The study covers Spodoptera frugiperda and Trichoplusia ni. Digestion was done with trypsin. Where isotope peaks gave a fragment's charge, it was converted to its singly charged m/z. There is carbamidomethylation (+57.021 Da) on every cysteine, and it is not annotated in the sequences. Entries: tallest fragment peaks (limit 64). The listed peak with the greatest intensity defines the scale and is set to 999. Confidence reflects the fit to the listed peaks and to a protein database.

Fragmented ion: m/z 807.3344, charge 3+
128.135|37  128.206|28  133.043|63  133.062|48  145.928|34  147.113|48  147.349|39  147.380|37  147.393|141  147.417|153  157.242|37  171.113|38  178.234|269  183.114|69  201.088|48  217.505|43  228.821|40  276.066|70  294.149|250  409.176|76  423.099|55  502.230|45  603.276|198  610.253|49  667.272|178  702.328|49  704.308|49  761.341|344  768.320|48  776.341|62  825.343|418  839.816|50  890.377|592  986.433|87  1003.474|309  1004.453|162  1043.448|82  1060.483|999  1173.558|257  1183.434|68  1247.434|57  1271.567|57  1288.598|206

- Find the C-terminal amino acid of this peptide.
  K, that is, lysine.

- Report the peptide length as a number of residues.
  Peptide length = 22 residues.

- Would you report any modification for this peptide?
  Yes, it is modified: cyclisation to pyroglutamate on the N-terminus, oxidation on M14 and oxidation on M21.

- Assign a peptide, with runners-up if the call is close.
  [Gln->pyro-Glu]-QVAENNHNLGIDCM[Oxidation]GTGSNDM[Oxidation]K
Probability correct: 99%

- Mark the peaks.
  133.043 imm. C(cam), 147.113 y1+, 171.113 int(VA), 183.114 a2+, 201.088 int(AE), 276.066 int(DC), 294.149 y2+, 409.176 y3+, 423.099 int(DCM[Oxidation]), 502.230 b9++, 603.276 y6-CH4SO+, 610.253 y5+, 667.272 y6+, 761.341 y8-CH4SO+, 768.320 y7+, 776.341 b7+, 825.343 y8+, 890.377 b8+, 986.433 b9-NH3+, 1043.448 b10-NH3+, 1060.483 b10+, 1173.558 b11+, 1183.434 y11-CH4SO+, 1247.434 y11+, 1271.567 b12-NH3+, 1288.598 b12+

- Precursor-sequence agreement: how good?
  theoretical_mz=807.3352; error=-1.0 ppm.

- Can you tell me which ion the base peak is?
  m/z 1060.483 is labelled b10+, which refers to the first 10 residues (QVAENNHNLG), charge 1+.

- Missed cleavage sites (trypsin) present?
  Count: 0.

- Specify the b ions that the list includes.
  b7, b8, b9, b10, b11 and b12.